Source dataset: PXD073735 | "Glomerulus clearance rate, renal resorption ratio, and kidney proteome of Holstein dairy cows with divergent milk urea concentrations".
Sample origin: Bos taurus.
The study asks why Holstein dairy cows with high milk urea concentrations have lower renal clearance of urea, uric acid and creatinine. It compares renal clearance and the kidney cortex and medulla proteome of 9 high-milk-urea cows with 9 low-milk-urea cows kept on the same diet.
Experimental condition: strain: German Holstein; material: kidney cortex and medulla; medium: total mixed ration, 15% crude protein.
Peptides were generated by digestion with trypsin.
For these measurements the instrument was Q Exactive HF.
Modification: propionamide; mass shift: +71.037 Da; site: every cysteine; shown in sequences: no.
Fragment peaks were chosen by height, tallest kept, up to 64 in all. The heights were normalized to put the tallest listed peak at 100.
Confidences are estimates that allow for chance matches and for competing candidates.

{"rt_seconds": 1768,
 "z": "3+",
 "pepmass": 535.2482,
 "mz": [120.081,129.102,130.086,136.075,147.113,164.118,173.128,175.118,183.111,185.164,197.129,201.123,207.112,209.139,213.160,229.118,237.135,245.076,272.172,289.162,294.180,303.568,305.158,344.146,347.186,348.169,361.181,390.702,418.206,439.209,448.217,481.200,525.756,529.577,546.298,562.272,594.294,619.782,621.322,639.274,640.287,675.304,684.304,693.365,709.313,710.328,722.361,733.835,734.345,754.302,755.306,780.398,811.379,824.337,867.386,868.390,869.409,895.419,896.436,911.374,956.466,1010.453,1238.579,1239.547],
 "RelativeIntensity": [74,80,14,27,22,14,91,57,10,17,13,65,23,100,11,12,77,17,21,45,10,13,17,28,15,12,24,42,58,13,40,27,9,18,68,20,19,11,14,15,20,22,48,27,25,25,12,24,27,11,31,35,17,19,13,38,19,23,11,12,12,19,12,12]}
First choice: HVEDLDDSFKENR
P(correct): 0.99
PTMs: none
Precursor mass error: -2.9 ppm
Protein's organism: Bos taurus
Peptide ends: one end was not made by the enzyme
Annotation: y1 (175.118); y2 (289.162); y3 (418.206); y4 (546.298); y5 (693.365); y5++ (347.186); y6 (780.398); y6++ (390.702); y7 (895.419); y7++ (448.217); y8 (1010.453); y9++ (562.272); y10 (1238.579); y10++ (619.782); y11++ (684.304); y12++ (733.835); b2 (237.135); b4 (481.200); b5 (594.294); b6 (709.313); b7 (824.337); b8 (911.374); y7-H2O++ (439.209); y11-H2O++ (675.304); b3-H2O (348.169); a2 (209.139); parent-NH3+++ (529.577); internal VE-CO (201.123); internal VE (229.118); internal ED (245.076); internal VED (344.146); F immonium (120.081)